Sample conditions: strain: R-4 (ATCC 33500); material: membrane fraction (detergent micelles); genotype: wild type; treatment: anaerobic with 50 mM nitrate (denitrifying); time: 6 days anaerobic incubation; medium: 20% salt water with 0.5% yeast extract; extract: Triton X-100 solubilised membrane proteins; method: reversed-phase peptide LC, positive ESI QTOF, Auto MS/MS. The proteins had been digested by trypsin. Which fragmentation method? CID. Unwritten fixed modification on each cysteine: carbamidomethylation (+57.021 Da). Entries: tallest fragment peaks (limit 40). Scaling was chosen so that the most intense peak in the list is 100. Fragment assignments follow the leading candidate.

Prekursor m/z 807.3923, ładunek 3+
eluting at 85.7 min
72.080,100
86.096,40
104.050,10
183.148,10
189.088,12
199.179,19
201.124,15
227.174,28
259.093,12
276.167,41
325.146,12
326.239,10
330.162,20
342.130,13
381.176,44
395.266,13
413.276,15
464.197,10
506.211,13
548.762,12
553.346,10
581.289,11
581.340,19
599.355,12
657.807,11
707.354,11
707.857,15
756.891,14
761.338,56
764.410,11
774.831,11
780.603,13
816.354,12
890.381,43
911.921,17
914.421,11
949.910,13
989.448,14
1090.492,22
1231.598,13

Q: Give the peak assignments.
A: 276.167 = y2 +TR | 506.211 = y4 +DD | 761.338 = y7 +PSA | 381.176 = y7++ | 890.381 = y8 +E | 989.448 = y9 +V | 1090.492 = y10 +T | 227.174 = b2 +LI | 326.239 = b3 +V | 413.276 = b4 +S | 599.355 = b5 +W | 1231.598 = b11 | 395.266 = b4-H2O | 581.340 = b5-H2O | 199.179 = a2 | 201.124 = internal-VT | 330.162 = internal-TVE | 342.130 = internal-PDE | 72.080 = imm. V | 86.096 = imm. L/I

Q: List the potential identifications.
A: LIVSWPDEYGAVTVEPSADDTR (0.99)